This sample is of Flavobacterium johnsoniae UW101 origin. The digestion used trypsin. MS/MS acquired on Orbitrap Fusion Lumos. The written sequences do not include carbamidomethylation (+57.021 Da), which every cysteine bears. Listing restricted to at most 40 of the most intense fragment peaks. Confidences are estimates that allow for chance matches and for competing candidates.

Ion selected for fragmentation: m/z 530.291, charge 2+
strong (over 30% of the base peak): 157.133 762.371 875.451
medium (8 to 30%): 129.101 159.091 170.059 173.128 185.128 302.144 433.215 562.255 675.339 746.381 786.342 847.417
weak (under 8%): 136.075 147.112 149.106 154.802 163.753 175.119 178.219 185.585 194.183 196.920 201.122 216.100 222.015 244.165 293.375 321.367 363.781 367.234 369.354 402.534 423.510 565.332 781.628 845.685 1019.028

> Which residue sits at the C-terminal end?
Arginine (R)

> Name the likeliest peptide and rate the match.
1. ALISIENGSR: 0.99

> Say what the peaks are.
[(157.133, "a2"), (173.128, "int(IS-28)"), (175.119, "y1"), (185.128, "b2"), (201.122, "int(IS)"), (302.144, "y3-17"), (367.234, "b4-18"), (433.215, "y4"), (562.255, "y5"), (675.339, "y6"), (762.371, "y7"), (875.451, "y8")]